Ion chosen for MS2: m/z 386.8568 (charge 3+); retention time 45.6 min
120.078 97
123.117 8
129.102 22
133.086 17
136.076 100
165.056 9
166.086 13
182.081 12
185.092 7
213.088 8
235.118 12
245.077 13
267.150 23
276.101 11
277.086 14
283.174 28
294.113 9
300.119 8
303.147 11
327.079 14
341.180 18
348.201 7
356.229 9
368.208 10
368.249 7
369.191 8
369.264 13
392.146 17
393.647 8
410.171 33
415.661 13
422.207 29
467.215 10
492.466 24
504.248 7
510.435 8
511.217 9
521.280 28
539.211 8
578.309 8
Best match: FFDEVVKQM(+15.99) (0.99)
Error: +5.1 ppm | Share of listed intensity explained: 28% | Organism: Homo sapiens | Observed mass: 1157.549 Da | Order not shown by the fragments: F1-D3, Q8-M9
Assigned peaks:
120.078 97 ?
123.117 8 ?
129.102 22 ?
133.086 17 ?
136.076 100 ?
165.056 9 ?
166.086 13 ?
182.081 12 ?
185.092 7 ?
213.088 8 ?
235.118 12 ?
245.077 13 ?
267.150 23 a2
276.101 11 y2-H2O
277.086 14 y2-NH3
283.174 28 ?
294.113 9 y2
300.119 8 ?
303.147 11 ?
327.079 14 ?
341.180 18 ?
348.201 7 ?
356.229 9 internal VKQ
368.208 10 ?
368.249 7 ?
369.191 8 ?
369.264 13 ?
392.146 17 internal FDE
393.647 8 ?
410.171 33 b3
415.661 13 ?
422.207 29 y3
467.215 10 ?
492.466 24 ?
504.248 7 y4-NH3
510.435 8 ?
511.217 9 a4
521.280 28 y4
539.211 8 b4
578.309 8 ?

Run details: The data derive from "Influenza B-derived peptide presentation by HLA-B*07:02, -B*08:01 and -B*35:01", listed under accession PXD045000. Sample from Homo sapiens. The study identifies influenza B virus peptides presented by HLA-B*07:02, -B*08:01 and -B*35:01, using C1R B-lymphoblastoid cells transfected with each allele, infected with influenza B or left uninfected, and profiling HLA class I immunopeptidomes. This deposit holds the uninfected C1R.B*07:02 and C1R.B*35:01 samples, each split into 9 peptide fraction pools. Recorded for this sample: strain: C1R.B*35:01; material: B-lymphoblastoid cells; genotype: transfected with HLA-B*35:01; treatment: uninfected; extract: HLA class I peptides immunopurified with W6/32 antibody; fraction: pool 2. Proteolytic digestion was not part of the sample preparation. The instrument was Q Exactive.